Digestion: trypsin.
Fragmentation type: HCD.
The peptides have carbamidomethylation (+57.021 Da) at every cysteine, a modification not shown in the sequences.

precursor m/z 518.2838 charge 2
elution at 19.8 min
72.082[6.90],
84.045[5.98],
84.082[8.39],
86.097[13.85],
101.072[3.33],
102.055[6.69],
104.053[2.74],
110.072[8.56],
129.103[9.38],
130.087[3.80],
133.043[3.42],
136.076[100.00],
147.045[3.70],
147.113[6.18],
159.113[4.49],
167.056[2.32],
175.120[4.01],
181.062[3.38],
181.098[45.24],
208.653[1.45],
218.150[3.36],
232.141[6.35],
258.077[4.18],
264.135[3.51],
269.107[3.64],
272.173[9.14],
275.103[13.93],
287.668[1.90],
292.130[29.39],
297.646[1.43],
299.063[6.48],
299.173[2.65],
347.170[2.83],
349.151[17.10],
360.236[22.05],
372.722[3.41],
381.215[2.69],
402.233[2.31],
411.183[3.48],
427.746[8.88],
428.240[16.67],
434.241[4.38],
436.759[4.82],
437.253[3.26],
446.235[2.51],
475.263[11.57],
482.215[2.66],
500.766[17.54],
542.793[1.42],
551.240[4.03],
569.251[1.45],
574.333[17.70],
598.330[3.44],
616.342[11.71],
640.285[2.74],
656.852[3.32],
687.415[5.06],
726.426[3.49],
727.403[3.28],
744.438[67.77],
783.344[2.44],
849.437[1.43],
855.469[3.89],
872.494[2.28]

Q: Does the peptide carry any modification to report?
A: No modification to report.

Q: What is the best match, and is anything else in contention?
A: YQGLVDGRK
Probability correct: 0.99

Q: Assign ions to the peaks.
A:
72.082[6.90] immonium V,
84.045[5.98] immonium Q-NH3,
84.082[8.39] immonium K-NH3,
86.097[13.85] immonium L/I,
101.072[3.33] immonium Q,
102.055[6.69] ?,
104.053[2.74] ?,
110.072[8.56] ?,
129.103[9.38] y1-H2O,
130.087[3.80] y1-NH3,
133.043[3.42] ?,
136.076[100.00] immonium Y,
147.045[3.70] ?,
147.113[6.18] y1,
159.113[4.49] ?,
167.056[2.32] ?,
175.120[4.01] ?,
181.062[3.38] ?,
181.098[45.24] ?,
208.653[1.45] ?,
218.150[3.36] ?,
232.141[6.35] ?,
258.077[4.18] ?,
264.135[3.51] a2,
269.107[3.64] ?,
272.173[9.14] ?,
275.103[13.93] b2-NH3,
287.668[1.90] y5++,
292.130[29.39] b2,
297.646[1.43] ?,
299.063[6.48] ?,
299.173[2.65] internal QGL,
347.170[2.83] ?,
349.151[17.10] b3,
360.236[22.05] y3,
372.722[3.41] y7++,
381.215[2.69] ?,
402.233[2.31] ?,
411.183[3.48] ?,
427.746[8.88] y8-H2O++,
428.240[16.67] y8-NH3++,
434.241[4.38] ?,
436.759[4.82] ?,
437.253[3.26] ?,
446.235[2.51] ?,
475.263[11.57] y4,
482.215[2.66] ?,
500.766[17.54] ?,
542.793[1.42] ?,
551.240[4.03] ?,
569.251[1.45] ?,
574.333[17.70] y5,
598.330[3.44] ?,
616.342[11.71] ?,
640.285[2.74] ?,
656.852[3.32] ?,
687.415[5.06] y6,
726.426[3.49] y7-H2O,
727.403[3.28] ?,
744.438[67.77] y7,
783.344[2.44] ?,
849.437[1.43] ?,
855.469[3.89] y8-NH3,
872.494[2.28] y8